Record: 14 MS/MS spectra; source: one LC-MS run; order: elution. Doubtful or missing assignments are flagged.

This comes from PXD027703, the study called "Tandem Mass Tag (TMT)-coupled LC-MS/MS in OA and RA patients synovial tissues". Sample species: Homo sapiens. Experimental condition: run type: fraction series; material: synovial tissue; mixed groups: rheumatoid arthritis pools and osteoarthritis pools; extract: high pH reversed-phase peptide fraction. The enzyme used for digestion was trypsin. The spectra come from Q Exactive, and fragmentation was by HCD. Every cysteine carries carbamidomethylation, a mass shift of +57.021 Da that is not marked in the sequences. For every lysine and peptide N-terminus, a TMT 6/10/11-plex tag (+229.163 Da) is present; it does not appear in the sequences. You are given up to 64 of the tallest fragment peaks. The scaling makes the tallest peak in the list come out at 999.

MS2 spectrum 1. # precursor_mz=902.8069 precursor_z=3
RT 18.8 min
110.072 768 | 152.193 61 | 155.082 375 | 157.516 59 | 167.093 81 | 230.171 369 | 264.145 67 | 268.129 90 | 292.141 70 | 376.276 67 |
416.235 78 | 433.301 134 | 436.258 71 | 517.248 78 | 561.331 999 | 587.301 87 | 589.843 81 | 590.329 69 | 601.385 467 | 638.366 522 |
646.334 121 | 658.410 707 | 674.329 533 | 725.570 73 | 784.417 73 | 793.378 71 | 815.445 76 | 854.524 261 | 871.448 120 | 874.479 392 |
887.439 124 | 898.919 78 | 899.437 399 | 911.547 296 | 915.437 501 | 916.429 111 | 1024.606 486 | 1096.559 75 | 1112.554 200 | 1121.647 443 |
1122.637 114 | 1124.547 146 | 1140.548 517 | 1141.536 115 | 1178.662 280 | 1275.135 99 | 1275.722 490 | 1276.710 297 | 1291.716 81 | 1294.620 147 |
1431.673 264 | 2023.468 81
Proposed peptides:
#1 GENGSP[Oxidation]GAPGAPGHPGPP[Oxidation]GPVGPAGK	possible
#2 GENGSPGAP[Oxidation]GAPGHPGPP[Oxidation]GPVGPAGK	unlikely
#3 GENGSPGAPGAP[Oxidation]GHPGPP[Oxidation]GPVGPAGK	unlikely
Observed mass: 2705.399 Da
Identified fragments (top candidate): [(110.072, "Imm-H"), (155.082, "int. PG"), (230.171, "cleaved tag"), (268.129, "int. GPP[Oxidation]"), (292.141, "int. PGH"), (376.276, "y1+"), (416.235, "b2+"), (433.301, "y2+"), (517.248, "int. PGAPGH"), (561.331, "y10++"), (587.301, "b4+"), (589.843, "y11++"), (601.385, "y4+"), (638.366, "y12++"), (646.334, "a5+"), (658.410, "y5+"), (674.329, "b5+"), (793.378, "b16++"), (854.524, "y7+"), (887.439, "a8+"), (911.547, "y8+"), (915.437, "b8+"), (1024.606, "y9+"), (1112.554, "a11+"), (1121.647, "y10+"), (1140.548, "b11+"), (1178.662, "y11+"), (1275.722, "y12+"), (1294.620, "b13+"), (1431.673, "b14+")]

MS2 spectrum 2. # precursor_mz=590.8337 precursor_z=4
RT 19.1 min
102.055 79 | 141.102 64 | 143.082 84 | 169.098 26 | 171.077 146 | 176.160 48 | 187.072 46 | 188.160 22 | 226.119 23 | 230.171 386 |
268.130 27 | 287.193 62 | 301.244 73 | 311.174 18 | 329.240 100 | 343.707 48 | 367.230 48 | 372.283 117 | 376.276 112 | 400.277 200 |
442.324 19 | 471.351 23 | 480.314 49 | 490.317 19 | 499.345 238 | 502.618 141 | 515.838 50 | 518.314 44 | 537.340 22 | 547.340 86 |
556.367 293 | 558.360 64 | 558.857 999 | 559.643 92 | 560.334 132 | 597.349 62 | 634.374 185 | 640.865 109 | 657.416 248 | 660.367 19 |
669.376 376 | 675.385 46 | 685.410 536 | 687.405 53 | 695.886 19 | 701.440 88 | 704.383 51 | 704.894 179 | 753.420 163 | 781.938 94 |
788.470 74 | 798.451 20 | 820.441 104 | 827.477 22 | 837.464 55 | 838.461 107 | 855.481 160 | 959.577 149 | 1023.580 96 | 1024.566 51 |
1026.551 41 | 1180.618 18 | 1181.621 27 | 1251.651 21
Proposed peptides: not identified
Observed mass: 2359.306 Da

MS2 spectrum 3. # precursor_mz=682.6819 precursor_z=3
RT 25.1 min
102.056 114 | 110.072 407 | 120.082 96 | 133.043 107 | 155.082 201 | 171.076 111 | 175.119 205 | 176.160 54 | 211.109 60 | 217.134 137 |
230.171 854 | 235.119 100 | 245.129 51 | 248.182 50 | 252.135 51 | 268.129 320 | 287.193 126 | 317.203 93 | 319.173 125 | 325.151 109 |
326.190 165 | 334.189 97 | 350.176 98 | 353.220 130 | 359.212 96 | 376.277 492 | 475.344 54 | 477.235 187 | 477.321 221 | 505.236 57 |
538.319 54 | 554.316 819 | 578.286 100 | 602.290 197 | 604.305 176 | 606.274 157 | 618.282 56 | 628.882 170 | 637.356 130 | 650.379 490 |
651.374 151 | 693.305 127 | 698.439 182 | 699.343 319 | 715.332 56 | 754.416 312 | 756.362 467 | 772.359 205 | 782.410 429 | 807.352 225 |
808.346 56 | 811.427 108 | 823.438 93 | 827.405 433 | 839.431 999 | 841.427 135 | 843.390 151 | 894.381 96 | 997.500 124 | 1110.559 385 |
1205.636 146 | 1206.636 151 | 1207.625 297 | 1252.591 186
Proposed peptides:
#1 GPP[Oxidation]GPMGPP[Oxidation]GLAGPPGESGR	likely
Observed mass: 2045.024 Da
Identified fragments: [(102.056, "Imm-E"), (155.082, "int. GP"), (171.076, "int. P[Oxidation]G"), (175.119, "y1+"), (211.109, "int. PP[Oxidation]"), (230.171, "cleaved tag"), (252.135, "int. GPP"), (268.129, "int. PP[Oxidation]G"), (287.193, "b1+"), (319.173, "y3+"), (325.151, "int. GPP[Oxidation]G"), (350.176, "y7++"), (505.236, "y5+"), (554.316, "b4+"), (602.290, "y6+"), (604.305, "y13++"), (651.374, "b5+"), (699.343, "y7+"), (754.416, "a6+"), (756.362, "y8+"), (782.410, "b6+"), (827.405, "y9+"), (839.431, "b7+"), (997.500, "y11+"), (1110.559, "y12+"), (1207.625, "y13+")]

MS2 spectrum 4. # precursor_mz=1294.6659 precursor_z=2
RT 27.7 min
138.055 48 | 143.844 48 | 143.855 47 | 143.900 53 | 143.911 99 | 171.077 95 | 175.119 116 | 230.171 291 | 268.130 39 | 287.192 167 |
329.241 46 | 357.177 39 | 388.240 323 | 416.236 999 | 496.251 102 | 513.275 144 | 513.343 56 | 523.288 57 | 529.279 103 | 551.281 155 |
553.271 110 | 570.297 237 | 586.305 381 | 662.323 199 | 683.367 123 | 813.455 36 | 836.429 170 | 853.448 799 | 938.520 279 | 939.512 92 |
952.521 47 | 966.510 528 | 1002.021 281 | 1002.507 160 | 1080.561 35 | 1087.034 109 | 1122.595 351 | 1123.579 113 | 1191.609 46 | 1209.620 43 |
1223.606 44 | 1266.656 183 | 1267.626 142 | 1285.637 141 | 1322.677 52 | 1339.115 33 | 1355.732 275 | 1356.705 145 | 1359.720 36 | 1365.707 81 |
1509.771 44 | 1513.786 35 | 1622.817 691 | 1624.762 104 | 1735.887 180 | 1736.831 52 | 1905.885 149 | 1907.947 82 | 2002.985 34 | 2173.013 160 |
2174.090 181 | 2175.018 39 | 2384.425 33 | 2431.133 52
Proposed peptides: unassigned
Observed mass: 2587.317 Da

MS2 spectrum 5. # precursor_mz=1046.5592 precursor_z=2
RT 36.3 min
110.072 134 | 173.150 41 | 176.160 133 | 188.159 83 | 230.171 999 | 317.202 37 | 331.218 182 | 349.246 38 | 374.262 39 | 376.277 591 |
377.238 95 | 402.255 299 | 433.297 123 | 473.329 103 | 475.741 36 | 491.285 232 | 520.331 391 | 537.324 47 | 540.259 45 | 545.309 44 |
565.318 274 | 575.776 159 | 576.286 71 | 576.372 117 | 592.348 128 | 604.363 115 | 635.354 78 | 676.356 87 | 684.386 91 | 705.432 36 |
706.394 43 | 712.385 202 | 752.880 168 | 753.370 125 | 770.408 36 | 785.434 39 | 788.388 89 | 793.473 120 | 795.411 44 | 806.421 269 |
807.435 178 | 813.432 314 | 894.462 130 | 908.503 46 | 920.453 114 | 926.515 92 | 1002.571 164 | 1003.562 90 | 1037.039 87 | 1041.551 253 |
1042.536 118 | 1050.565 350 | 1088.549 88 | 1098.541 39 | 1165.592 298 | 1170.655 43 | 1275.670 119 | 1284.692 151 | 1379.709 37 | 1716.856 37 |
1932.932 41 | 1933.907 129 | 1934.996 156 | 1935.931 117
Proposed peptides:
#1 TAYFTIN[Deamidated]GVSTADSGK isolated at M+1	probable
Observed mass: 2091.104 Da (M+1 peak)
Identified fragments: [(230.171, "cleaved tag"), (331.218, "b1+"), (374.262, "a2+"), (376.277, "y1+"), (402.255, "b2+"), (433.297, "y2+"), (520.331, "y3+"), (537.324, "a3+"), (565.318, "b3+"), (635.354, "y4+"), (706.394, "y5+"), (712.385, "b4+"), (795.411, "b5-H2O+"), (807.435, "y6+"), (813.432, "b5+"), (894.462, "y7+"), (908.503, "b6-H2O+"), (926.515, "b6+"), (1037.039, "precursor-H2O++"), (1041.551, "b7+"), (1050.565, "y9+"), (1165.592, "y10+"), (1284.692, "b10+"), (1379.709, "y12+")]

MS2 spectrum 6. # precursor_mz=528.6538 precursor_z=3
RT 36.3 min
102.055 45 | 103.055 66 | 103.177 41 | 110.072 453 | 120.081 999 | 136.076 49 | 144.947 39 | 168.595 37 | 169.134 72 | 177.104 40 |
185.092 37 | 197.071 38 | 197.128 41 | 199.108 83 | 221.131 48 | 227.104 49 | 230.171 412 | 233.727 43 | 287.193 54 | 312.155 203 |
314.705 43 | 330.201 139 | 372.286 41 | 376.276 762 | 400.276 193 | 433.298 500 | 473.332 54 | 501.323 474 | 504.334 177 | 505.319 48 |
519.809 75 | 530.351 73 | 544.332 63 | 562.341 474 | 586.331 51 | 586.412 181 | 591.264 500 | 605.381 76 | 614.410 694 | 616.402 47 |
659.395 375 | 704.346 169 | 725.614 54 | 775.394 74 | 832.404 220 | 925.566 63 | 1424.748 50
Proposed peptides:
#1 GITLPVDPEGK	confident
Observed mass: 1582.940 Da; Specificity: one end was not made by the enzyme
Identified fragments: [(102.055, "Imm-E"), (169.134, "int. PV-CO"), (197.128, "int. PV"), (199.108, "int. PE-CO"), (227.104, "int. PE"), (230.171, "cleaved tag"), (287.193, "b1+"), (312.155, "int. PVD"), (330.201, "y4++"), (372.286, "a2+"), (376.276, "y1+"), (400.276, "b2+"), (433.298, "y2+"), (473.332, "a3+"), (501.323, "b3+"), (544.332, "y3-H2O+"), (562.341, "y3+"), (586.412, "a4+"), (614.410, "b4+"), (659.395, "y4+"), (925.566, "b7+")]

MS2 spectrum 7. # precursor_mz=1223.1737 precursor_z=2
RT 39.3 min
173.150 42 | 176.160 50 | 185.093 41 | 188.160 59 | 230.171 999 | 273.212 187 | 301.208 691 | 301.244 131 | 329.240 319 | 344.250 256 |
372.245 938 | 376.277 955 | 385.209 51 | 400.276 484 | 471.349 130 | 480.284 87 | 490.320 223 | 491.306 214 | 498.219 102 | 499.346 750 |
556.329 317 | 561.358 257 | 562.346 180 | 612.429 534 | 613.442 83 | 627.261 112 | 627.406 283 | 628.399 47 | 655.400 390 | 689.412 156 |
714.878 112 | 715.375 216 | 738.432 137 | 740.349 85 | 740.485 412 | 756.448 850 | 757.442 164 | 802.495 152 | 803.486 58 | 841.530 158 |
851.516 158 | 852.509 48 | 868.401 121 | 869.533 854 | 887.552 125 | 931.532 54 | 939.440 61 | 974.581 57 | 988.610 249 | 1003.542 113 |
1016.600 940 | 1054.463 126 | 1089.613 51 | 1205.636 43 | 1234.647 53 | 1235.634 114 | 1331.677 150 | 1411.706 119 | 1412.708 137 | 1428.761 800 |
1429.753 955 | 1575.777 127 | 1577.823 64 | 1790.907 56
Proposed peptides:
#1 AAPSVTLFPPSSEELQANK isolated at M+1	likely
Observed mass: 2444.333 Da (M+1 peak)
Identified fragments: [(185.093, "int. PS"), (230.171, "cleaved tag"), (273.212, "a1+"), (301.208, "b1+"), (344.250, "a2+"), (372.245, "b2+"), (376.277, "y1+"), (385.209, "int. PSVT"), (490.320, "y2+"), (498.219, "int. PPSSE"), (556.329, "b4+"), (561.358, "y3+"), (627.261, "int. PPSSEE"), (627.406, "a5+"), (655.400, "b5+"), (689.412, "y4+"), (714.878, "y11++"), (715.375, "y11++ iso1"), (738.432, "b6-H2O+"), (756.448, "b6+"), (802.495, "y5+"), (841.530, "a7+"), (851.516, "b7-H2O+"), (869.533, "b7+"), (931.532, "y6+"), (988.610, "a8+"), (1016.600, "b8+"), (1234.647, "y9+"), (1428.761, "y11+"), (1429.753, "y11+ iso1")]

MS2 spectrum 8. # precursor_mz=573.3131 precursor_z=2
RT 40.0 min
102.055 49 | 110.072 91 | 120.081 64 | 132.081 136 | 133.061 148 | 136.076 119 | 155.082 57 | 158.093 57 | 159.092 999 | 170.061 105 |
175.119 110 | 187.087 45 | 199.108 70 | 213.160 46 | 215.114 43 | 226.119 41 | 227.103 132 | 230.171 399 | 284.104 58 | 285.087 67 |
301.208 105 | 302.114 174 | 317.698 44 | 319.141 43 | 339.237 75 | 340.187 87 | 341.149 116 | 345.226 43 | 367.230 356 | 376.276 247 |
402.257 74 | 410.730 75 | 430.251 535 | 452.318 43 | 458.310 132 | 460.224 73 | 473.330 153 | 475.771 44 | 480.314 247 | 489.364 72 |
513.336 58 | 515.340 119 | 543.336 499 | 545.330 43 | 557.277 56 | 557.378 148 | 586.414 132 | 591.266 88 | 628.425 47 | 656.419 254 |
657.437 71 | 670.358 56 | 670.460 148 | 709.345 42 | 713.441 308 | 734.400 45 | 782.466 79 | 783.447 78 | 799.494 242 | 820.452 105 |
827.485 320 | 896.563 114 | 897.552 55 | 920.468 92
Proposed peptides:
#1 AEILGNWN	confident
Observed mass: 1144.612 Da; Specificity: one end was not made by the enzyme
Identified fragments: [(102.055, "Imm-E"), (133.061, "y1+"), (159.092, "Imm-W"), (230.171, "cleaved tag"), (301.208, "b1+"), (302.114, "y2-NH3+"), (319.141, "y2+"), (402.257, "a2+"), (430.251, "b2+"), (515.340, "a3+"), (543.336, "b3+"), (628.425, "a4+"), (656.419, "b4+"), (713.441, "b5+"), (799.494, "a6+"), (827.485, "b6+")]

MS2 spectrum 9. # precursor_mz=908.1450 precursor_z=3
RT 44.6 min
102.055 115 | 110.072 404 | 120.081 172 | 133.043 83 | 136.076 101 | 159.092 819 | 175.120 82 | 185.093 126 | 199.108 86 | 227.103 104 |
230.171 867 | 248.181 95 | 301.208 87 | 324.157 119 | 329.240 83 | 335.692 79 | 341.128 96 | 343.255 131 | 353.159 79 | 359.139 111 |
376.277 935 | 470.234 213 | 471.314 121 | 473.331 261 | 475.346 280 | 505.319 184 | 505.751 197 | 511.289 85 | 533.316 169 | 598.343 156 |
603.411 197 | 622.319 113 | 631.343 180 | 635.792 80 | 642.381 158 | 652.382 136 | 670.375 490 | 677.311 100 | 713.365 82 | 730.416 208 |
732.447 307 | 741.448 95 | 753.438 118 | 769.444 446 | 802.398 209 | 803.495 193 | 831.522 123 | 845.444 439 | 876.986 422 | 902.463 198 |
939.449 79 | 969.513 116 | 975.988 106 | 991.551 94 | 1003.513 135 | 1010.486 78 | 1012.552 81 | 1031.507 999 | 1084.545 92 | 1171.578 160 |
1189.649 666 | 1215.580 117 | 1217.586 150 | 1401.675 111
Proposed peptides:
#1 IQCVDGEWTTLPTCVEQVK isolated at M+1	confident
Observed mass: 2721.413 Da (M+1 peak)
Identified fragments: [(102.055, "Imm-E"), (133.043, "Imm-C(cam)"), (159.092, "Imm-W"), (199.108, "int. PT"), (230.171, "cleaved tag"), (341.128, "int. PTC-H2O"), (343.255, "b1+"), (359.139, "int. PTC"), (376.277, "y1+"), (471.314, "b2+"), (475.346, "y2+"), (631.343, "b3+"), (730.416, "b4+"), (732.447, "y4+"), (831.522, "y5+"), (845.444, "b5+"), (902.463, "b6+"), (991.551, "y6+"), (1003.513, "a7+"), (1031.507, "b7+"), (1189.649, "y8+"), (1217.586, "b8+"), (1401.675, "b10-H2O+")]

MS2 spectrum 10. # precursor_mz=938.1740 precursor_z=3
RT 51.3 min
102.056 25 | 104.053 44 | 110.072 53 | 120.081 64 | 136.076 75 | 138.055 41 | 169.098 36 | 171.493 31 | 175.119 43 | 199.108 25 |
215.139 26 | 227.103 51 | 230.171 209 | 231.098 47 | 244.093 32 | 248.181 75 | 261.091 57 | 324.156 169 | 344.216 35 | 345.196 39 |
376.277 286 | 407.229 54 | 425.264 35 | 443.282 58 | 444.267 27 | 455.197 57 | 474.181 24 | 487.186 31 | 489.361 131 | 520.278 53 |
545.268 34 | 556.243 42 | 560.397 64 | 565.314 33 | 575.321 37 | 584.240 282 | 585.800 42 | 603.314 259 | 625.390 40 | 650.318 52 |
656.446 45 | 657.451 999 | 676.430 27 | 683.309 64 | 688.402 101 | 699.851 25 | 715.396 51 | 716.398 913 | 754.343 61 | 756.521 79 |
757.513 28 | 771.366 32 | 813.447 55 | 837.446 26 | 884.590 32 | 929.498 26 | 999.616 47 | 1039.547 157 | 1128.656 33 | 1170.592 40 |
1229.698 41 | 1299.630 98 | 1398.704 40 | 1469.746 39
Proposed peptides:
#1 NVCLPPEMEVALTEDQVPALK isolated at M+1	probable
Observed mass: 2811.500 Da (M+1 peak)
Identified fragments: [(102.056, "Imm-E"), (104.053, "Imm-M"), (169.098, "int. PA"), (199.108, "int. PE-CO"), (215.139, "int. LT"), (227.103, "int. PE"), (230.171, "cleaved tag"), (231.098, "int. TE"), (244.093, "int. DQ"), (261.091, "int. EM"), (324.156, "int. PPE"), (344.216, "b1+"), (376.277, "y1+"), (443.282, "b2+"), (455.197, "int. PPEM"), (474.181, "int. TEDQ"), (487.186, "int. PEME"), (489.361, "y2+"), (560.397, "y3+"), (575.321, "a3+"), (584.240, "int. PPEME"), (603.314, "b3+"), (657.451, "y4+"), (683.309, "int. PPEMEV"), (688.402, "a4+"), (716.398, "b4+"), (756.521, "y5+"), (813.447, "b5+"), (884.590, "y6+"), (999.616, "y7+"), (1039.547, "b7+"), (1128.656, "y8+"), (1170.592, "b8+"), (1229.698, "y9+"), (1299.630, "b9+"), (1398.704, "b10+"), (1469.746, "b11+")]

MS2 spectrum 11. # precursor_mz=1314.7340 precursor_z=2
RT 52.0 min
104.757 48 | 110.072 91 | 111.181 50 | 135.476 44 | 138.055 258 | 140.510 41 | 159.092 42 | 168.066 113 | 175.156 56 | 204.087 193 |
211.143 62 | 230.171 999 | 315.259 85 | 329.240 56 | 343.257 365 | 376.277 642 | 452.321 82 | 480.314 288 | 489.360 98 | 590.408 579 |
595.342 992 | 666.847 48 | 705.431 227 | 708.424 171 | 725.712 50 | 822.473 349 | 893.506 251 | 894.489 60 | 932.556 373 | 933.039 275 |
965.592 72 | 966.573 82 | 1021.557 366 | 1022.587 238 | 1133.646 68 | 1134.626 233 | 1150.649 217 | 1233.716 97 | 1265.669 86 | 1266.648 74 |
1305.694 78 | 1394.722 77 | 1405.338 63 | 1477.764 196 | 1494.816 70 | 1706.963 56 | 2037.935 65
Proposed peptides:
#1 LHDINAQLVEDQGFLDTLK isolated at M+1	confident
Observed mass: 2627.453 Da (M+1 peak)
Identified fragments: [(110.072, "Imm-H"), (230.171, "cleaved tag"), (315.259, "a1+"), (343.257, "b1+"), (376.277, "y1+"), (452.321, "a2+"), (480.314, "b2+"), (489.360, "y2+"), (590.408, "y3+"), (595.342, "b3+"), (705.431, "y4+"), (708.424, "b4+"), (822.473, "b5+"), (893.506, "b6+"), (894.489, "y14-H2O++"), (965.592, "y6+"), (1021.557, "b7+"), (1133.646, "y8-NH3+"), (1134.626, "b8+"), (1150.649, "y8+"), (1233.716, "b9+"), (1265.669, "y9+"), (1305.694, "precursor-NH3++"), (1394.722, "y10+"), (1477.764, "b11+")]

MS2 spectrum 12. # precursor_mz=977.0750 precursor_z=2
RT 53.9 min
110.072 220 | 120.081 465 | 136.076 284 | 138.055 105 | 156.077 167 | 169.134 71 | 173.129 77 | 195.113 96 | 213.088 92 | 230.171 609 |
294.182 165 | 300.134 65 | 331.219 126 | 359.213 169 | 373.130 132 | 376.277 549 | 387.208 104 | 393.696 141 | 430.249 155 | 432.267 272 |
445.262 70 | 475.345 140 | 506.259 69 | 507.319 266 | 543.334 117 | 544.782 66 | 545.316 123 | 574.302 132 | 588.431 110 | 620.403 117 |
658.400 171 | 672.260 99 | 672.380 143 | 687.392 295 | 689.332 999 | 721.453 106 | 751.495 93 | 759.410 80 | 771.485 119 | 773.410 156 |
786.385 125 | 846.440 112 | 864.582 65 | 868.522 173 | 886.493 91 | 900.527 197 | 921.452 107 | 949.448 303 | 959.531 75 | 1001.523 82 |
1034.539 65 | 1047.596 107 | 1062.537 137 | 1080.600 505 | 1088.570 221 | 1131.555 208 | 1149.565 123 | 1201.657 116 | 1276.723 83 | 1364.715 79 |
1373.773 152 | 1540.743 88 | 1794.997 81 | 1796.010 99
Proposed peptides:
#1 EALESSLELYLVK isolated at M+1	confident
Observed mass: 1952.135 Da (M+1 peak)
Identified fragments: [(136.076, "Imm-Y"), (230.171, "cleaved tag"), (331.219, "a1+"), (359.213, "b1+"), (376.277, "y1+"), (430.249, "b2+"), (475.345, "y2+"), (543.334, "b3+"), (588.431, "y3+"), (672.380, "b4+"), (751.495, "y4+"), (759.410, "b5+"), (846.440, "b6+"), (864.582, "y5+"), (959.531, "b7+"), (1088.570, "b8+"), (1201.657, "b9+"), (1364.715, "b10+")]

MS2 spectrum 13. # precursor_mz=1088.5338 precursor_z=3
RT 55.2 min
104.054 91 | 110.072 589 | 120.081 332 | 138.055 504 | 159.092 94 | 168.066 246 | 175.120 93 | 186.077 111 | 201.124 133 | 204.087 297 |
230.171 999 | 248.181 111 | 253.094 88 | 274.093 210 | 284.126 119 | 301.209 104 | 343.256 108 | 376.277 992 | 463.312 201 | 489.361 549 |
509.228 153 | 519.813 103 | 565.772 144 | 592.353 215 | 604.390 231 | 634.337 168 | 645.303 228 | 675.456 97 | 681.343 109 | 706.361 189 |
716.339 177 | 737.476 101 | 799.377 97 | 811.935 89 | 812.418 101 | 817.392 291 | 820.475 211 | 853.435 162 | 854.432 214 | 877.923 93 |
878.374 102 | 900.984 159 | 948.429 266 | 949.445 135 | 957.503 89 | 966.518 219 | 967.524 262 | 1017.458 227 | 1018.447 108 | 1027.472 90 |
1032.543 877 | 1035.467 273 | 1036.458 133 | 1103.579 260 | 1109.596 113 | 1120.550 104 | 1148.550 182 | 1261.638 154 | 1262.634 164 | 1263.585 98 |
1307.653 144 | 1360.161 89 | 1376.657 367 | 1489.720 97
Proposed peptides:
#1 GDQDATMSILDISM[Oxidation]MTGFAPDTDDLK isolated at M+1	possible
#2 GDQDATMSILDISMM[Oxidation]TGFAPDTDDLK isolated at M+1	possible
Observed mass: 3262.580 Da (M+1 peak)
Identified fragments (top candidate): [(104.054, "Imm-M"), (120.081, "Imm-F"), (201.124, "int. SI"), (230.171, "cleaved tag"), (284.126, "int. APD"), (376.277, "y1+"), (489.361, "y2+"), (604.390, "y3+"), (645.303, "b4+"), (716.339, "b5+"), (799.377, "b6-H2O+"), (817.392, "b6+"), (820.475, "y5+"), (948.429, "b7+"), (1017.458, "b8-H2O+"), (1018.447, "b8-NH3+"), (1032.543, "y7+"), (1035.467, "b8+"), (1103.579, "y8+"), (1120.550, "a9+"), (1148.550, "b9+"), (1261.638, "b10+"), (1262.634, "b10+ iso1"), (1307.653, "y10+"), (1376.657, "b11+"), (1489.720, "b12+")]

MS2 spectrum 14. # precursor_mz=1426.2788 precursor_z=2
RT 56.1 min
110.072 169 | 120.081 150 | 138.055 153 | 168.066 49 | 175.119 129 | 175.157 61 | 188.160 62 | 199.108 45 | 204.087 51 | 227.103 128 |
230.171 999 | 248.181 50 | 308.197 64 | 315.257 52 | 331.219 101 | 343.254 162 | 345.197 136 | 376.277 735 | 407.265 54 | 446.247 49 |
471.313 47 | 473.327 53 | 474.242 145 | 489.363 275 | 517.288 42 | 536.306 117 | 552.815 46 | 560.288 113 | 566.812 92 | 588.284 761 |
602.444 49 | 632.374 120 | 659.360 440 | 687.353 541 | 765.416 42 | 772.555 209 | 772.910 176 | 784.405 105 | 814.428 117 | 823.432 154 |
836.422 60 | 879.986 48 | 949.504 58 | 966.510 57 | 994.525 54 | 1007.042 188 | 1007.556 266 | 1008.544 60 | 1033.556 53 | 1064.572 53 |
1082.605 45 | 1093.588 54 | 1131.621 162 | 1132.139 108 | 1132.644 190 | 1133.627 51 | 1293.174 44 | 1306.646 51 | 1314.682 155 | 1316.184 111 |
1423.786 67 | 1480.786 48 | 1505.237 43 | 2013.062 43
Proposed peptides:
#1 DENVPPIVEFGPEYFDGLIIK isolated at M+2	confident
Observed mass: 2850.543 Da (M+2 peak)
Identified fragments: [(120.081, "Imm-F"), (199.108, "int. PE-CO"), (227.103, "int. PE"), (230.171, "cleaved tag"), (308.197, "int. PPI"), (345.197, "b1+"), (376.277, "y1+"), (407.265, "int. VPPI"), (446.247, "a2+"), (474.242, "b2+"), (489.363, "y2+"), (536.306, "int. PPIVE"), (560.288, "a3+"), (588.284, "b3+"), (602.444, "y3+"), (659.360, "a4+"), (687.353, "b4+"), (772.555, "y5+"), (784.405, "b5+"), (994.525, "b7+"), (1033.556, "y16++"), (1093.588, "b8+"), (1131.621, "y18++"), (1423.786, "y10+")]